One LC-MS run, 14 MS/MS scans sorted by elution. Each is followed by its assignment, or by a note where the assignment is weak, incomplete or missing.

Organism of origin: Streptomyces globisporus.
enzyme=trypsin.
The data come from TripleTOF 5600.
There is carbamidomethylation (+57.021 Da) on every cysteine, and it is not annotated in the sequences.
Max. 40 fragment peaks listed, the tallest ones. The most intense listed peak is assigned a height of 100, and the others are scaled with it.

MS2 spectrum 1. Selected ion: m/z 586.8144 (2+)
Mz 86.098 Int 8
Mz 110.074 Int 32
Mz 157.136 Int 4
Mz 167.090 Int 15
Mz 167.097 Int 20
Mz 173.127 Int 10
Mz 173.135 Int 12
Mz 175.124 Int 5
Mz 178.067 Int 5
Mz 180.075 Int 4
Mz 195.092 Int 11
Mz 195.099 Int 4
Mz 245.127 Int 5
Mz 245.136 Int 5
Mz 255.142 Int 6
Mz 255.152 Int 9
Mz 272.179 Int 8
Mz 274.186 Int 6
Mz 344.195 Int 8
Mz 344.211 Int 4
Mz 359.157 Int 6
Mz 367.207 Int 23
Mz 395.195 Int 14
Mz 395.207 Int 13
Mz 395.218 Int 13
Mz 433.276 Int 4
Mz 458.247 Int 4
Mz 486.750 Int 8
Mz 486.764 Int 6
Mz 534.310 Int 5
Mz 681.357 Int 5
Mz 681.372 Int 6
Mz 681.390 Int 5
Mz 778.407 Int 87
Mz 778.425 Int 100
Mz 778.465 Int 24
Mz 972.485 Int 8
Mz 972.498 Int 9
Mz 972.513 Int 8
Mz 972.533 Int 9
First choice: SIGHPFVYPR, 0.99
Cleavages seen: 5 of 9 | Measured neutral mass: 1171.614 Da
Assignments:
imm L/I 86.098
imm H 110.074
a2+ 173.127
y2-NH3+ 255.142
int. PFV 344.195
a4+ 367.207
b4+ 395.207
y7++ 458.247
y8++ 486.750
y4+ 534.310
y5+ 681.372
y6+ 778.425
y8+ 972.498

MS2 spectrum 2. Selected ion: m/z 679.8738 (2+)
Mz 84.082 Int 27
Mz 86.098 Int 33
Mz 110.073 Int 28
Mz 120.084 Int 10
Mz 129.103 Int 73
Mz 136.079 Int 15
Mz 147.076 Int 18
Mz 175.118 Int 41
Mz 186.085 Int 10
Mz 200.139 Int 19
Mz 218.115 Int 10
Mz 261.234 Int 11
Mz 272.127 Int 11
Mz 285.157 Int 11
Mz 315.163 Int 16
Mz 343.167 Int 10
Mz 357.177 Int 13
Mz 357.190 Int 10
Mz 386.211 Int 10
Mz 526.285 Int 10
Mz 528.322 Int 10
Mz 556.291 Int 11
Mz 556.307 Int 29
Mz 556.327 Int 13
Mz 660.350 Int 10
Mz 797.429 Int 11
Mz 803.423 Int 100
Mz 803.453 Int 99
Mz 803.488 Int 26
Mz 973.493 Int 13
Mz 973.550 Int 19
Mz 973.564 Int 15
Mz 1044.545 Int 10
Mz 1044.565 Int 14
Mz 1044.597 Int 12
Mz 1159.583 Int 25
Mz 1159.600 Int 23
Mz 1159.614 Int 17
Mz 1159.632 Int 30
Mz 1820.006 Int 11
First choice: AKDAGIPVVAFDR, 0.90
Cleavages seen: 5 of 12 | Measured neutral mass: 1357.733 Da
Assignments:
imm K-NH3 84.082
imm L/I 86.098
y1+ 175.118
b2+ 200.139
b3+ 315.163
int. DAGI 357.177
b4+ 386.211
b6+ 556.307
y7+ 803.453
y9+ 973.550
y10+ 1044.597
y11+ 1159.614

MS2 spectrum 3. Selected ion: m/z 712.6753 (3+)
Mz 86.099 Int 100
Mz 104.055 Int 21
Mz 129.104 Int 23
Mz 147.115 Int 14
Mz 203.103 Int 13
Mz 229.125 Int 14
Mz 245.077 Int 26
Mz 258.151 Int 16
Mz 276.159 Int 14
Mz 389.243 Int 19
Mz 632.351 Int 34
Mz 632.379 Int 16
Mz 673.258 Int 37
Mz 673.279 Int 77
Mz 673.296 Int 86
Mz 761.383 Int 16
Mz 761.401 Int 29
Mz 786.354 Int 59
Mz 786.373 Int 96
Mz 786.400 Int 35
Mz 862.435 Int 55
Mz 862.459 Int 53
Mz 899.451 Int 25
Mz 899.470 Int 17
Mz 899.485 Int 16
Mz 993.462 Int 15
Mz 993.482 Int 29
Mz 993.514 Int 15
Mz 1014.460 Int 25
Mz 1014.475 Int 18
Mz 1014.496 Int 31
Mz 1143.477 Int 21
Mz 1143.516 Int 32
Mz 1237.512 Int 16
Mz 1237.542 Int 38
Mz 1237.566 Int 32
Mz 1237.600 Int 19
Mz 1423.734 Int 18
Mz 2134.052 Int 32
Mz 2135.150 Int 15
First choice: TREGNDLIDEMTESGVLEK, 0.99
Cleavages seen: 12 of 18 | From protein: ATP synthase subunit beta (atpD, A0ABM9GRH9) | Protein's organism: Streptomyces globisporus | Measured neutral mass: 2135.004 Da
Assignments:
imm L/I 86.099
imm M 104.055
y1+ 147.115
int. DE 245.077
b2+ 258.151
y2+ 276.159
y3+ 389.243
y6+ 632.351
b6+ 673.296
y7+ 761.401
b7+ 786.373
y8+ 862.459
b8+ 899.451
y9+ 993.482
b9+ 1014.475
b10+ 1143.516
y11+ 1237.566

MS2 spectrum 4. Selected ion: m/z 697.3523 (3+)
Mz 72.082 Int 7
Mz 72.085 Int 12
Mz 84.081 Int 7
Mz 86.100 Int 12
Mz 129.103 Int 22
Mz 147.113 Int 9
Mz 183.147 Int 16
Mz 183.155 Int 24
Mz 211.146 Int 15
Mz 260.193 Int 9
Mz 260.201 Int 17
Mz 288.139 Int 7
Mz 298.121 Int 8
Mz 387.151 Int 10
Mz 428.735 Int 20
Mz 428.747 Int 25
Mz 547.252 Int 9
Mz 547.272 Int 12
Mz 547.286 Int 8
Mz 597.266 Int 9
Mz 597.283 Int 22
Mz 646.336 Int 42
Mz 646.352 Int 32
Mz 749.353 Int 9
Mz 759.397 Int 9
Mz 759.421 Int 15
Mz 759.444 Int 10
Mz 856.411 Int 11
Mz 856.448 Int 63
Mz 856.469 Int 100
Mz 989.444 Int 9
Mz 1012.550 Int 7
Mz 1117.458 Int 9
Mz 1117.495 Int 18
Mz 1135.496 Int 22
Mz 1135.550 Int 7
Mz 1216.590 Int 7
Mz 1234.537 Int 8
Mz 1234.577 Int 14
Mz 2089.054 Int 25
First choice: EWADKFTEAGVPIVGDDIK, 0.90
Cleavages seen: 8 of 18 | Measured neutral mass: 2089.035 Da
Assignments:
imm V 72.082
imm K-NH3 84.081
y1-H2O+ 129.103
y1+ 147.113
y2+ 260.193
a2+ 288.139
b2-H2O+ 298.121
int. VGDD 387.151
y8++ 428.747
y5+ 547.272
int. PIVGDD 597.283
y6+ 646.336
y7+ 759.421
y8+ 856.469
b8-H2O+ 989.444
y10+ 1012.550
b10-H2O+ 1117.495
b10+ 1135.496
b11+ 1234.577

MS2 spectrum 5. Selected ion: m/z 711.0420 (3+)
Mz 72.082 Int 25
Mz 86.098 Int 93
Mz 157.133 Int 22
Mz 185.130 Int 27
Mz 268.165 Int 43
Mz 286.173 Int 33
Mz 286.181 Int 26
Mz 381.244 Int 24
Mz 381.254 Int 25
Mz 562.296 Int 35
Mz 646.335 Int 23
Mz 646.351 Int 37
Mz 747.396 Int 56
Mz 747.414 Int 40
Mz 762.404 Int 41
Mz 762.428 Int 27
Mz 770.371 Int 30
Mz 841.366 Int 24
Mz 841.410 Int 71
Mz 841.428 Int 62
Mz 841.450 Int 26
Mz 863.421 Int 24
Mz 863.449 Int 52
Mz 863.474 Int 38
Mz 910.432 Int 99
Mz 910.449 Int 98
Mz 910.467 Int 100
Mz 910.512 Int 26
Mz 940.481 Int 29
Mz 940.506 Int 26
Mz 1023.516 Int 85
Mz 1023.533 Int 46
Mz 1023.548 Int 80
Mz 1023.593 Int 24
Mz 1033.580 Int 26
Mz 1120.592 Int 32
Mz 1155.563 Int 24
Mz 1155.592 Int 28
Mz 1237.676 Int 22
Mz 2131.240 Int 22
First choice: DRADQLAAVASGLTSLTAGASR, 0.90
Cleavages seen: 8 of 21 | Measured neutral mass: 2130.104 Da
Assignments:
imm V 72.082
imm L/I 86.098
y6+ 562.296
y8+ 762.404
b7+ 770.371
b8+ 841.410
y9+ 863.449
b9+ 940.481
y12+ 1120.592
b12+ 1155.563
Probably mixed in: LATILYTAAESLR/2 at m/z 711.40, with b3+ 286.173, y6+ 646.351, y7+ 747.396, y9+ 1023.533, y11+ 1237.676

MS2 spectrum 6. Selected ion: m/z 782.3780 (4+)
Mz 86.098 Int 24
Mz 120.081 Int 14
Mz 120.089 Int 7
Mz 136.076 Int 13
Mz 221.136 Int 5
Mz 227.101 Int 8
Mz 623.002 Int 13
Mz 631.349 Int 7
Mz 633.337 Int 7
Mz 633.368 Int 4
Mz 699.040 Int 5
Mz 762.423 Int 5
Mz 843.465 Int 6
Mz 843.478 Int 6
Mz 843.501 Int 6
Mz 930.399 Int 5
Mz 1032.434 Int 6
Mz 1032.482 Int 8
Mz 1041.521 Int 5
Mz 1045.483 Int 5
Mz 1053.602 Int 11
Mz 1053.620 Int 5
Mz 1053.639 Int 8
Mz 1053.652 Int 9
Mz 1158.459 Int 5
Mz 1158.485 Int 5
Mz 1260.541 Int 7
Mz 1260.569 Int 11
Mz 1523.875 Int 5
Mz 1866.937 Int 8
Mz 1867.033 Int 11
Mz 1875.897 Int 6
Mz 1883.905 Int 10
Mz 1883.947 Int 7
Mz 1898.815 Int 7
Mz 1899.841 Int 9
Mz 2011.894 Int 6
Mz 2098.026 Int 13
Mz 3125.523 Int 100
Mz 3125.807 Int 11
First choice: TFYDRPHDLDQRPVLLDAIDDWNRR, 0.60
Measured neutral mass: 3125.483 Da
Assignments:
imm L/I 86.098
imm F 120.081
imm Y 136.076
y15+++ 623.002
y4+ 631.349
y17+++ 699.040
b8+ 1032.434
b17++ 1041.521
b10+ 1260.569

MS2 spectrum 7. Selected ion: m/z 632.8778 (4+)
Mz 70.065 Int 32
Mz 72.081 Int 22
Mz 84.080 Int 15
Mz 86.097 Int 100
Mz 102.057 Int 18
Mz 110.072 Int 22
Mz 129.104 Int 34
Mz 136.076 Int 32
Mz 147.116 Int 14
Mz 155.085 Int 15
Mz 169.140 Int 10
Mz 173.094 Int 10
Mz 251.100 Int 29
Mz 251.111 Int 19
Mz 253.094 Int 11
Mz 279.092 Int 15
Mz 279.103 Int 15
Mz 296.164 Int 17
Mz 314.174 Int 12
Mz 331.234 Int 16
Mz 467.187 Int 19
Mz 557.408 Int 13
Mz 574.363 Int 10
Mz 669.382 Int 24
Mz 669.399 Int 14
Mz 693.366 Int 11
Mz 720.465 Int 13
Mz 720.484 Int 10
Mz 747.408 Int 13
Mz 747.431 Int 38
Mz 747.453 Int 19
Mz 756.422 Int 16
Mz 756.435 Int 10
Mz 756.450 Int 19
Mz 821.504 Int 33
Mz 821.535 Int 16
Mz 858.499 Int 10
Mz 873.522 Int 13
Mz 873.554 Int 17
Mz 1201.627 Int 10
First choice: EALALGHTPRPVLVGPVTYLLLAK, 0.90
Cleavages seen: 6 of 23 | From protein: 5-methyltetrahydropteroyltriglutamate--homocysteine methyltransferase (metE, A0ABN8VG45) | Protein's organism: Streptomyces globisporus | Measured neutral mass: 2527.482 Da
Assignments:
imm P 70.065
imm V 72.081
imm K-NH3 84.080
imm L/I 86.097
imm H 110.072
imm Y 136.076
a2+ 173.094
b3-H2O+ 296.164
b3+ 314.174
y3+ 331.234
y5+ 557.408
b13-H2O++ 669.382
y6+ 720.465
b15-H2O++ 747.431
b15++ 756.435
y7+ 821.504

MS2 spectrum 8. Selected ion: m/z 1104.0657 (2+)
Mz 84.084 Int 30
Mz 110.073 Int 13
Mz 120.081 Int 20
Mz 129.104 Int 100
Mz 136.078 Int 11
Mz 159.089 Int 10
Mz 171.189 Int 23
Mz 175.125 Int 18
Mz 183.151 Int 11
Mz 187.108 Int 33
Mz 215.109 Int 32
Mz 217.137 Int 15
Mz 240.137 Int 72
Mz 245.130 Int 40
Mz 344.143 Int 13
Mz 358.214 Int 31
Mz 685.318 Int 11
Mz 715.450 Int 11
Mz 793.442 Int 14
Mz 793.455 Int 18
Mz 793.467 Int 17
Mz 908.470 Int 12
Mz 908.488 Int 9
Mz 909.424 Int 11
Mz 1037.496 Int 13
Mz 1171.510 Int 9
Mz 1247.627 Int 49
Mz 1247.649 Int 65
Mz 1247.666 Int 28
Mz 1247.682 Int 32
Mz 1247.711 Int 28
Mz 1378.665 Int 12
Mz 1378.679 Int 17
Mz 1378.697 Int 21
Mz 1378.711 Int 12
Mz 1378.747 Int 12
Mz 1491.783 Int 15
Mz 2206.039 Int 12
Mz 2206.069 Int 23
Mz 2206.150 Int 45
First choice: DVEKPFLMPIEDVFTITGR, 0.90
Cleavages seen: 6 of 18 | From protein: Elongation factor Tu (tuf, A0ABN8UYK9) | Protein's organism: Streptomyces globisporus | Measured neutral mass: 2206.117 Da
Assignments:
imm F 120.081
a2+ 187.108
b3+ 344.143
y7+ 793.455
y8+ 908.488
y11+ 1247.666
y12+ 1378.697
y13+ 1491.783

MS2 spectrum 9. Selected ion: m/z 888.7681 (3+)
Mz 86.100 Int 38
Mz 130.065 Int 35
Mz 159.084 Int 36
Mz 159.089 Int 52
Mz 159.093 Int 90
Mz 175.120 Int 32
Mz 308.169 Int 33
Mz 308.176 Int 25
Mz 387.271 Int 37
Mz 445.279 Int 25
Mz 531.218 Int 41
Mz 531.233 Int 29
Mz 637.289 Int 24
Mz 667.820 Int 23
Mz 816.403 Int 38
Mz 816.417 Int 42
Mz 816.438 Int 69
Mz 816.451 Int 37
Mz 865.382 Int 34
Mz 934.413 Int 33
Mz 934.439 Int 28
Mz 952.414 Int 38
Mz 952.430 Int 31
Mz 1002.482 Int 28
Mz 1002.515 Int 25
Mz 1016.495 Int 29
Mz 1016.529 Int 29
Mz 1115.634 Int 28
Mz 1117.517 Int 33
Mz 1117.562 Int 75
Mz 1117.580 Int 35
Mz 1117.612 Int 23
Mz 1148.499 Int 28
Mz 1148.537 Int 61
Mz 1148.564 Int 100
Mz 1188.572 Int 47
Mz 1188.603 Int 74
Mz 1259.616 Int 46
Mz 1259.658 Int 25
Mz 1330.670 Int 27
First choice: AVHVDDLDSPVWAAATEAWQDVIR, 0.99
Cleavages seen: 12 of 23 | Measured neutral mass: 2663.282 Da
Assignments:
imm W 159.093
y1+ 175.120
b3+ 308.169
y3+ 387.271
b6+ 637.289
b12++ 667.820
y6+ 816.438
b9-H2O+ 934.439
b9+ 952.430
y8+ 1016.529
y9+ 1117.562
b11+ 1148.564
y10+ 1188.603
y11+ 1259.658
y12+ 1330.670

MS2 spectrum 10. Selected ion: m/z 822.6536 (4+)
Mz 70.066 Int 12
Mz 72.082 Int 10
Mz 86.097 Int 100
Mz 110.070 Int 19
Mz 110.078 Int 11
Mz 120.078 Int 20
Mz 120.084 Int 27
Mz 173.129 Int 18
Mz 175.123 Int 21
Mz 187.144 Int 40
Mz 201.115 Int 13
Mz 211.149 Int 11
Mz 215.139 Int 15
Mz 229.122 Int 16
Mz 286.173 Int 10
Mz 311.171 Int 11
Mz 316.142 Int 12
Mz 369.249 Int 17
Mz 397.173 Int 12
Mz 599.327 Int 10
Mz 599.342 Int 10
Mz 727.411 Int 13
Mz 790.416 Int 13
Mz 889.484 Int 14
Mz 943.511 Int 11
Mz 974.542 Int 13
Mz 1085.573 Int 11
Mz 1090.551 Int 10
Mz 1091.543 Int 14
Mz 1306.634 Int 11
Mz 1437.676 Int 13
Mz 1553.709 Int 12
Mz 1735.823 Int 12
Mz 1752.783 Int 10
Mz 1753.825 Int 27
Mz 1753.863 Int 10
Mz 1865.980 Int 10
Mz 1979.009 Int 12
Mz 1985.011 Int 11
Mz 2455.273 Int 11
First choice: TLAEFLFGDEDALISLDMSEFSEKHTVSR, 0.90
Cleavages seen: 9 of 28 | Measured neutral mass: 3286.585 Da
Assignments:
imm V 72.082
imm L/I 86.097
imm H 110.070
imm F 120.078
a2+ 187.144
b2+ 215.139
b3+ 286.173
y5+ 599.327
y6+ 727.411
y8+ 943.511
y9+ 1090.551
y11+ 1306.634
y12+ 1437.676
y15-NH3+ 1735.823
y17+ 1979.009

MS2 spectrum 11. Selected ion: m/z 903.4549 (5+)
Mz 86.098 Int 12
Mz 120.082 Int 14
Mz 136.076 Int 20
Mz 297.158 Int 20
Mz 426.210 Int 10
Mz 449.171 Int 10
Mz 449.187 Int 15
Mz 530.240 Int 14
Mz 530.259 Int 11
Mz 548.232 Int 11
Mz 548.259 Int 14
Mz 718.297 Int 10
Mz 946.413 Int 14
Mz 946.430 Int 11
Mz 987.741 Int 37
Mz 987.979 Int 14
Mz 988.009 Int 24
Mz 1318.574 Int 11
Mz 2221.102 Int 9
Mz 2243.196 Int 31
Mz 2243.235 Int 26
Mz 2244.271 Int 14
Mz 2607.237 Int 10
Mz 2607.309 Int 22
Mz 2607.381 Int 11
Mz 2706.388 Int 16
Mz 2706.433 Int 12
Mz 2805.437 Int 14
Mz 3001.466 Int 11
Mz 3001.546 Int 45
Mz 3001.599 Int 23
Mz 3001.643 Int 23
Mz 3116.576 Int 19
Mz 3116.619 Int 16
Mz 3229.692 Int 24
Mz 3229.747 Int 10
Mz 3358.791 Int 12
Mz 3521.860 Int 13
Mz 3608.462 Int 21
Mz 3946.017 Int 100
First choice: MTFSVPAQEYELDPVVVSALDKLLILHADHEQNCSTSTVR, 0.60
Measured neutral mass: 4512.238 Da
Assignments:
imm L/I 86.098
imm F 120.082
imm Y 136.076
b4-H2O+ 449.187
b5-H2O+ 548.259
y11+ 1318.574

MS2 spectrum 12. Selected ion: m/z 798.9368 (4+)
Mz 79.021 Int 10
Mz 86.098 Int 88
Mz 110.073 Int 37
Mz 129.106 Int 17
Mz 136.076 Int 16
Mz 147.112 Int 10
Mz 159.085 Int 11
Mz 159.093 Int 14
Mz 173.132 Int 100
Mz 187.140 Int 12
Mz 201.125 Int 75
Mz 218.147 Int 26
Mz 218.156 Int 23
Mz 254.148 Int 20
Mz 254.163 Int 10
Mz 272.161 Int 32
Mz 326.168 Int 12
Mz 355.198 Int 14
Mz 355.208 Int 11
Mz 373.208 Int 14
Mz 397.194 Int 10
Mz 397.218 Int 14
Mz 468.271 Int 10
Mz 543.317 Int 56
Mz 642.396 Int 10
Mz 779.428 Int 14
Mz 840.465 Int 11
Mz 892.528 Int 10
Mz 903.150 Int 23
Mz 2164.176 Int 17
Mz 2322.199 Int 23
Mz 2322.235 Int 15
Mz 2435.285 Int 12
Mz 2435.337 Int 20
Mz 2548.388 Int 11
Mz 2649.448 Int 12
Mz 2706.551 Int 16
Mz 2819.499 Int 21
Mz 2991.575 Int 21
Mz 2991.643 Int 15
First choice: SLATLGTLLGLADRVDVSASCSLLHVPLDAK, 0.90
Cleavages seen: 9 of 30 | From protein: 5-methyltetrahydropteroyltriglutamate--homocysteine methyltransferase (metE, A0ABN8VG45) | Protein's organism: Streptomyces globisporus | Measured neutral mass: 3191.718 Da
Assignments:
imm L/I 86.098
imm H 110.073
y1+ 147.112
b2+ 201.125
y2+ 218.147
b3-H2O+ 254.148
b3+ 272.161
int. PLD 326.168
b4-H2O+ 355.198
b4+ 373.208
b6+ 543.317
y7+ 779.428
y8+ 892.528
y26+++ 903.150

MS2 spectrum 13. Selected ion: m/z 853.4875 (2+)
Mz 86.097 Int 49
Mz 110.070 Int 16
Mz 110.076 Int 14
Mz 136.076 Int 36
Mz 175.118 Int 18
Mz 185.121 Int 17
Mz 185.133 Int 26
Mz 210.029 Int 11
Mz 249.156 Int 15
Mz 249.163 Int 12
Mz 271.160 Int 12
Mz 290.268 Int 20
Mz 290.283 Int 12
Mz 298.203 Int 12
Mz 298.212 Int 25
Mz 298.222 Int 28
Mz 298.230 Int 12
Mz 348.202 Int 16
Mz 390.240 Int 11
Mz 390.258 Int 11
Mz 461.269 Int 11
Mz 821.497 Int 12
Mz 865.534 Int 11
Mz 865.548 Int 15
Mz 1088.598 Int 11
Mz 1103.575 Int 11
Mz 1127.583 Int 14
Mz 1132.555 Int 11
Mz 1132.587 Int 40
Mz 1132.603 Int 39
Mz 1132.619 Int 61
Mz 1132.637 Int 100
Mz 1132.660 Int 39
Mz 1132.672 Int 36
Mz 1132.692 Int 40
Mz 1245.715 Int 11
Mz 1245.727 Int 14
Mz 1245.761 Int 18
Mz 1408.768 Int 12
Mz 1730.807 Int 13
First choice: LALYLPLTTLFGIDR, 0.90
Cleavages seen: 4 of 14 | Measured neutral mass: 1704.960 Da
Assignments:
imm L/I 86.097
imm Y 136.076
y1+ 175.118
b3+ 298.212
int. LYL 390.240
b4+ 461.269
y10+ 1132.637
y11+ 1245.715
y12+ 1408.768

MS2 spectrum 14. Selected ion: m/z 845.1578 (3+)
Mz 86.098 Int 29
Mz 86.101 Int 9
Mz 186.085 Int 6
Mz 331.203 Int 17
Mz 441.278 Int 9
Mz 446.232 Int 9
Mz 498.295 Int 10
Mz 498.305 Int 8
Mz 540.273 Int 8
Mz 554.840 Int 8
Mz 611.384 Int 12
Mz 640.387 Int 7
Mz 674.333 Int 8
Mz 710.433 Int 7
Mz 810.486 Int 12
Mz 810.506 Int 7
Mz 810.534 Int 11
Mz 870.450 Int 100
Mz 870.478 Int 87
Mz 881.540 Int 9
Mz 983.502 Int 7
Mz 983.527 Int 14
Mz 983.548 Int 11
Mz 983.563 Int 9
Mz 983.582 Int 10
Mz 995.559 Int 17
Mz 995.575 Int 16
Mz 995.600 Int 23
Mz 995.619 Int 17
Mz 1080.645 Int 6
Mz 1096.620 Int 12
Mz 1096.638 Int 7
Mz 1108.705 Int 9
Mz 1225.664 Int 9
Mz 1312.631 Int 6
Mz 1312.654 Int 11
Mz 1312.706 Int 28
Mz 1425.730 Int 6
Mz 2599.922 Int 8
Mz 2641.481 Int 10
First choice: VAVKEIAVANLLSELLPVLDDVGR, 0.90
Cleavages seen: 11 of 23 | From protein: Protein GrpE (grpE, A0ABN8V5A9) | Protein's organism: Streptomyces globisporus | Measured neutral mass: 2532.452 Da
Assignments:
imm L/I 86.098
int. AN 186.085
y3+ 331.203
b9++ 441.278
y4+ 446.232
b10++ 498.295
b11++ 554.840
b12++ 611.384
b8+ 810.506
y8+ 870.478
b9+ 881.540
y9+ 983.548
y19-NH3++ 995.559
b10+ 995.600
y10+ 1096.638
y11+ 1225.664
y12+ 1312.706